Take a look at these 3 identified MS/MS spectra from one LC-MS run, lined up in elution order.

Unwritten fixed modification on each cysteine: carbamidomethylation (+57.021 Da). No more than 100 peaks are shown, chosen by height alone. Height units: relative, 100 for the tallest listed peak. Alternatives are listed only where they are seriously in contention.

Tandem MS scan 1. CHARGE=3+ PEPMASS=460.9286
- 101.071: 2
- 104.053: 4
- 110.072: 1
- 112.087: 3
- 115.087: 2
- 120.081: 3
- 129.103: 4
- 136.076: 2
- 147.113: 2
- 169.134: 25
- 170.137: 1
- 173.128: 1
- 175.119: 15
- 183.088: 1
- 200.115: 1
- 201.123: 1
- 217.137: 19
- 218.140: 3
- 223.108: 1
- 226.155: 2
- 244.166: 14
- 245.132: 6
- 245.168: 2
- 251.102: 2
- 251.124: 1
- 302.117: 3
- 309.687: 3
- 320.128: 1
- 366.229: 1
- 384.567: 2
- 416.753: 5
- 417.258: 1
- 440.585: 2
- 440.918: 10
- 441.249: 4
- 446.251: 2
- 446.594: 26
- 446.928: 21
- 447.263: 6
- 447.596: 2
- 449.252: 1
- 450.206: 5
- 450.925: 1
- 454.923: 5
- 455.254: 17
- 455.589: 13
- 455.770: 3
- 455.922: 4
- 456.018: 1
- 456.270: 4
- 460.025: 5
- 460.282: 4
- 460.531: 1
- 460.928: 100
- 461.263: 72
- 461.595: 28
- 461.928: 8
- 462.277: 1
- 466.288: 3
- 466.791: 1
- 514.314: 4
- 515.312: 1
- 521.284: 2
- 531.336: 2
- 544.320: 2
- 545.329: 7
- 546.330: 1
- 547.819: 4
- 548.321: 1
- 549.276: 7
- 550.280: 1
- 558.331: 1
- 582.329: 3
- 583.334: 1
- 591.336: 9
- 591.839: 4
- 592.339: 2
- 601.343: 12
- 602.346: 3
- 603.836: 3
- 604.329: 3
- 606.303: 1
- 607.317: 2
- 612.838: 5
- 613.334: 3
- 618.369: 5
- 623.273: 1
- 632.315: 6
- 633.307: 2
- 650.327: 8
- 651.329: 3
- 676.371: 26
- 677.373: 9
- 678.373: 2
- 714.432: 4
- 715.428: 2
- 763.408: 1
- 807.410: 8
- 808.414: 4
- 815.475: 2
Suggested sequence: [Carbamyl]-RSYVTLSSLRR
Est. probability: 99%
Error: +0.5 ppm; Share of listed intensity explained: 57%; Bonds covered: 8 of 10; Protein: Zinc finger and BTB domain-containing protein 38 (ZBTB38, Q8NAP3); Location: 467-477; Neutral mass: 1379.764 Da; Residues whose order the peaks leave open: S8-R10
Peak assignments: 112.087 imm(R-NH3), 136.076 imm(Y), 175.119 y(1)+, 200.115 b(1)+, 309.687 y(5)++, 366.229 y(6)++, 416.753 y(7)++, 417.258 y(7)++ 13C, 450.206 b(3)+, 454.923 precursor-H2O+++, 455.254 precursor-NH3+++, 455.589 precursor-NH3+++ 13C, 455.922 precursor-NH3+++ 13C2, 460.928 precursor+++, 461.263 precursor+++ 13C, 461.595 precursor+++ 13C2, 461.928 precursor+++ 13C3, 466.288 y(8)++, 466.791 y(8)++ 13C, 514.314 y(4)-NH3+, 521.284 a(4)+, 531.336 y(4)+, 547.819 y(9)++, 548.321 y(9)++ 13C, 549.276 b(4)+, 550.280 b(4)+ 13C, 582.329 y(10)-H2O++, 591.336 y(10)++, 591.839 y(10)++ 13C, 592.339 y(10)++ 13C2, 601.343 y(5)-NH3+, 602.346 y(5)-NH3+ 13C, 603.836 b(10)++, 618.369 y(5)+, 632.315 b(5)-H2O+, 650.327 b(5)+, 651.329 b(5)+ 13C, 714.432 y(6)-NH3+, 763.408 b(6)+, 815.475 y(7)-NH3+

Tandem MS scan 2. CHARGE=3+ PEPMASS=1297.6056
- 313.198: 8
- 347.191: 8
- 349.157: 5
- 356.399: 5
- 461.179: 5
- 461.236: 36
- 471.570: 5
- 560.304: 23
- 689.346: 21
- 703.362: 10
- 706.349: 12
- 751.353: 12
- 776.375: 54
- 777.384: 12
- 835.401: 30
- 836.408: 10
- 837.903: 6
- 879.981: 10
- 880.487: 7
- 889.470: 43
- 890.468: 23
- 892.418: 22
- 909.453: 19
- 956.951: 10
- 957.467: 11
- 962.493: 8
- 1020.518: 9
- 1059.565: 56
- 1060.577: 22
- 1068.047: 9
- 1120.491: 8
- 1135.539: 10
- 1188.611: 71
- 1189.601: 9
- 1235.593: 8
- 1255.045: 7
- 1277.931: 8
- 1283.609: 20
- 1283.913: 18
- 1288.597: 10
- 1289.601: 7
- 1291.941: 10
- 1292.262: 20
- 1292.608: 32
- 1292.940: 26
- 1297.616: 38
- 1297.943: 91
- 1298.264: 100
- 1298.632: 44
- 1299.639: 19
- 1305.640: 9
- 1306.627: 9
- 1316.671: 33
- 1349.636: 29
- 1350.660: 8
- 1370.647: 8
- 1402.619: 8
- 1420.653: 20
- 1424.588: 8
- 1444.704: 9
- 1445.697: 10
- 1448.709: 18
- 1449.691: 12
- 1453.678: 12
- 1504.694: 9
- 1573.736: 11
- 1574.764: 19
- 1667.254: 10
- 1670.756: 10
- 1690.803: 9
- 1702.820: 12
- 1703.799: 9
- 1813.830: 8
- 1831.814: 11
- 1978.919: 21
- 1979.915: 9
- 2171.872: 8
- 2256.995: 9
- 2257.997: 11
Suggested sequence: [Carbamyl]-LRYTEEGKDVDVSVYDFEEEQQEGLLSEVNAEK
Est. probability: 99%
Error: -1.7 ppm; Share of listed intensity explained: 56%; Bonds covered: 21 of 32; Protein: Transcriptional repressor CTCF (CTCF, P49711); Location: 212-244; Neutral mass: 3889.795 Da; Residues whose order the peaks leave open: L1-R2, Y3-E5, V10-D11, S13-V14, Y15-D16, F17-E18, G24-L25, A31-K33
Peak assignments: 313.198 b(2)+, 347.191 y(3)+, 461.236 y(4)+, 560.304 y(5)+, 689.346 y(6)+, 706.349 b(5)+, 776.375 y(7)+, 777.384 y(7)+ 13C, 835.401 b(6)+, 836.408 b(6)+ 13C, 889.470 y(8)+, 890.468 y(8)+ 13C, 892.418 b(7)+, 956.951 b(16)++, 1020.518 b(8)+, 1059.565 y(10)+, 1060.577 y(10)+ 13C, 1120.491 y(19)-NH3++, 1135.539 b(9)+, 1188.611 y(11)+, 1291.941 precursor-NH3+++, 1297.616 precursor+++, 1297.943 precursor+++ 13C, 1316.671 y(12)+, 1349.636 b(11)+, 1444.704 y(13)+, 1445.697 y(13)+ 13C, 1448.709 b(12)+, 1702.820 y(15)+, 1813.830 y(16)-H2O+, 1978.919 y(17)+, 1979.915 y(17)+ 13C, 2256.995 y(19)+, 2257.997 y(19)+ 13C

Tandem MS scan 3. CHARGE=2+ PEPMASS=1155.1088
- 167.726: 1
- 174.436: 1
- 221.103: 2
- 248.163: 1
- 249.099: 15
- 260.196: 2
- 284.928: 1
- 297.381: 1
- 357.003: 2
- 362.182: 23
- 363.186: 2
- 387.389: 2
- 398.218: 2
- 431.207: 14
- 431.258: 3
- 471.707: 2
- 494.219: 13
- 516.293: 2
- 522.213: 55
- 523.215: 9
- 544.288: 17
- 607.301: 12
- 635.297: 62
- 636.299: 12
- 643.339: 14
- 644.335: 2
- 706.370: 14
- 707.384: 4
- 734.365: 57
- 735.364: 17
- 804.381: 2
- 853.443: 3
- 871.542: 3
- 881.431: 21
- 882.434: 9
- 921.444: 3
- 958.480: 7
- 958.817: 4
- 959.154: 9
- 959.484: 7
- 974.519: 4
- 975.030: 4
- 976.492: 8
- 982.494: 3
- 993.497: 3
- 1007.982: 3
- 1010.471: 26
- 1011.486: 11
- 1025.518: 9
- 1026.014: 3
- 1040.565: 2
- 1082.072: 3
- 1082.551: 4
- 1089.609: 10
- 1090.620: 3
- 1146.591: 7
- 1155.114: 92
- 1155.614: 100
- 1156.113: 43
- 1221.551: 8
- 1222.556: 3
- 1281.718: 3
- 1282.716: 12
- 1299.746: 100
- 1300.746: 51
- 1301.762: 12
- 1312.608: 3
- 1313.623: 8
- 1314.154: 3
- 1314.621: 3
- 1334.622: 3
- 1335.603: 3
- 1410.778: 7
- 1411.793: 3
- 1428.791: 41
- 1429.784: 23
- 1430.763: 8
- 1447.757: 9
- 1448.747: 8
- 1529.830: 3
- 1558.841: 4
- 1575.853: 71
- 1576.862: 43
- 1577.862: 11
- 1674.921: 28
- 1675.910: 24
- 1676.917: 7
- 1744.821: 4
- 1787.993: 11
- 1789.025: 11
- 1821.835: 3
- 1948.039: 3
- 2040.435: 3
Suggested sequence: [Gln->pyro-Glu]-QHLCLVFEPLSMNLREVLK
Est. probability: 99%
Error: -1.8 ppm; Share of listed intensity explained: 82%; Bonds covered: 10 of 18; Protein: Serine/threonine-protein kinase PRP4 homolog (PRP4K, Q13523); Location: 761-779; Neutral mass: 2308.203 Da; Residues whose order the peaks leave open: Q1-H2, P9-L10, S11-M12, N13-V17, L18-K19
Peak assignments: 221.103 a(2)+, 249.099 b(2)+, 260.196 y(2)+, 362.182 b(3)+, 363.186 b(3)+ 13C, 494.219 a(4)+, 522.213 b(4)+, 523.215 b(4)+ 13C, 607.301 a(5)+, 635.297 b(5)+, 636.299 b(5)+ 13C, 706.370 a(6)+, 734.365 b(6)+, 735.364 b(6)+ 13C, 853.443 a(7)+, 871.542 y(7)+, 881.431 b(7)+, 882.434 b(7)+ 13C, 974.519 y(16)++, 1010.471 b(8)+, 1025.518 b(17)++, 1026.014 b(17)++ 13C, 1089.609 y(9)+, 1090.620 y(9)+ 13C, 1146.591 precursor-NH3++, 1155.114 precursor++, 1155.614 precursor++ 13C, 1156.113 precursor++ 13C2, 1282.716 y(11)-NH3+, 1299.746 y(11)+, 1300.746 y(11)+ 13C, 1410.778 y(12)-H2O+, 1411.793 y(12)-H2O+ 13C, 1428.791 y(12)+, 1429.784 y(12)+ 13C, 1558.841 y(13)-NH3+, 1575.853 y(13)+, 1576.862 y(13)+ 13C, 1577.862 y(13)+ 13C2, 1674.921 y(14)+, 1675.910 y(14)+ 13C, 1676.917 y(14)+ 13C2, 1787.993 y(15)+, 1948.039 y(16)+

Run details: Sampled organism(s): Homo sapiens. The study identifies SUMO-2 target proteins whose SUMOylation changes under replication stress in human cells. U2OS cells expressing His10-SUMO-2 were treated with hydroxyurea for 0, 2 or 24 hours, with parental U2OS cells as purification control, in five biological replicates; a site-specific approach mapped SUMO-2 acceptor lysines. Experimental condition: strain: U2OS; treatment: hydroxyurea; time: 24 h; extract: His10-SUMO-2 conjugate purification (denaturing). The digestion used trypsin. Tandem mass spectra were obtained by HCD.